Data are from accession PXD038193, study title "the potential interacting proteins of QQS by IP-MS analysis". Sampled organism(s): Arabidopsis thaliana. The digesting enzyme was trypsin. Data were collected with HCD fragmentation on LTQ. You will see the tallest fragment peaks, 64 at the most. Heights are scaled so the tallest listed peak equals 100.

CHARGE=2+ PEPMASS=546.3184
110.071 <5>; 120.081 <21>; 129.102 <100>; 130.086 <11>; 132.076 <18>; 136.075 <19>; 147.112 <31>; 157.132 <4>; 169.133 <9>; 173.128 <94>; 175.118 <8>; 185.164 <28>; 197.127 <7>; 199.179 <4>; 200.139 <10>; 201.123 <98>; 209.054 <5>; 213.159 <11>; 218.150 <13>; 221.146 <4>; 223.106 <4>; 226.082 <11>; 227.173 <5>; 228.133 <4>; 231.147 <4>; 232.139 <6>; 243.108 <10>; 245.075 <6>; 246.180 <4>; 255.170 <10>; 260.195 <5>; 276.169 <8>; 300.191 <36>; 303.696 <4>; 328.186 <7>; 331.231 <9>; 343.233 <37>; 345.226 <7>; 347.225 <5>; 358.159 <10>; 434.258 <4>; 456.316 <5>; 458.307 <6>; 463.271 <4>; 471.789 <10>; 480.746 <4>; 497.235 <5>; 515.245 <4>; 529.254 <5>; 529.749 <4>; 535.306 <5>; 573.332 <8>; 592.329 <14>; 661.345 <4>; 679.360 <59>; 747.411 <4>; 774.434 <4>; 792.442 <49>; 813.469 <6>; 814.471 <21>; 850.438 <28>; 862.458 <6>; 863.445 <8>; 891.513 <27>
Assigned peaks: 147.112 [y1], 260.195 [y2], 347.225 [y3], 434.258 [y4], 535.306 [y5], 592.329 [y6], 679.360 [y7], 792.442 [y8], 891.513 [y9], 201.123 [b2], 300.191 [b3], 129.102 [y1-H2O], 130.086 [y1-NH3], 661.345 [y7-H2O], 774.434 [y8-H2O], 173.128 [a2], 185.164 [int LV-CO], 213.159 [int LV]
Possible sequences:
1. SLVISGTSSLK 99%
Molecular formula: C47H86N12O17; Precursor error: -1.0 ppm; Intensity explained: 60%; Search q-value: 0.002